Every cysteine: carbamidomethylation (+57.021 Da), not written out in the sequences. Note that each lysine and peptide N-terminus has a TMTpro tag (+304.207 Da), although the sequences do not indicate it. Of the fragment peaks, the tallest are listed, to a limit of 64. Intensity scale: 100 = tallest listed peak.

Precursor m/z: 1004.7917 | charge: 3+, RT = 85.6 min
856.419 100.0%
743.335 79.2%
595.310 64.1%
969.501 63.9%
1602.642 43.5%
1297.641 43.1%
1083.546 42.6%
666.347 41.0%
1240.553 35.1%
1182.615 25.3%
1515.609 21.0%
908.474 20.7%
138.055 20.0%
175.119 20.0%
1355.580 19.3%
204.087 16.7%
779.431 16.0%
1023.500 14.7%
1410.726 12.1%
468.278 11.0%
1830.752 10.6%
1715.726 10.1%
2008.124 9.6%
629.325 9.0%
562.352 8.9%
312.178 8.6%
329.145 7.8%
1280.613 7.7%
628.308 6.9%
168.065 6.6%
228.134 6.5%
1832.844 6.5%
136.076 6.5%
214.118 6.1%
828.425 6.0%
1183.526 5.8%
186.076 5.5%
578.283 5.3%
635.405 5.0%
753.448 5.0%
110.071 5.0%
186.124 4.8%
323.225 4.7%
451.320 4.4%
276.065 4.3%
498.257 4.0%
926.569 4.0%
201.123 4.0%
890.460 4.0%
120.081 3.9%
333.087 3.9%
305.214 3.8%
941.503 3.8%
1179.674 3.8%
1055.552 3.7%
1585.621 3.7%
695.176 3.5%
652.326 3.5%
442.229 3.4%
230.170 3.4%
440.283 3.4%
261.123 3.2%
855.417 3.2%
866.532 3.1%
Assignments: imm(H) (110.071), imm(Y) (136.076), y(1) (175.119), int. NV-CO (186.124), int. IS (201.123), int. NV (214.118), int. LN (228.134), int. CD (276.065), cleaved tag (305.214), y(2) (312.178), int. NVD (329.145), int. CDG (333.087), a(1) (440.283), int. LNVD (442.229), b(1) (468.278), y(3) (498.257), y(4)-NH3 (578.283), y(4) (595.310), b(2) (628.308), y(5) (666.347), b(3) (743.335), y(6) (779.431), a(4) (828.425), b(4) (856.419), y(7)-H2O (890.460), y(7) (908.474), a(5) (941.503), b(5) (969.501), y(8) (1023.500), a(6) (1055.552), b(6) (1083.546), b(7) (1182.615), y(9) (1183.526), y(10) (1240.553), b(8)-NH3 (1280.613), b(8) (1297.641), y(11) (1355.580), b(9) (1410.726), y(12) (1515.609), y(13)-NH3 (1585.621), y(13) (1602.642), y(14) (1715.726), y(15) (1830.752)
ID: YCDLLNVDISCDGCDEIAPWHR
P(correct): 0.99
PTMs: only the fixed ones
Elemental formula: C122[13C]7H195N33[15N]2O42S3
Error: -0.1 ppm
Explained intensity: 86%
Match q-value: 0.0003
Neutral mass: 3011.353 Da
Order not shown by the fragments: none

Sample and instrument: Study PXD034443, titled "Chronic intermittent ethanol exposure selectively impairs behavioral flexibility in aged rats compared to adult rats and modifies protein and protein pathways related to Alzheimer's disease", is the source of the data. Organism: Rattus norvegicus. Recorded for this sample: material: hippocampus; time: young adult (8 weeks old at start); tmt mix: ethanol gavage and water gavage rats; fraction: 19. Digestion protease: trypsin. Spectra were acquired on Q Exactive HF.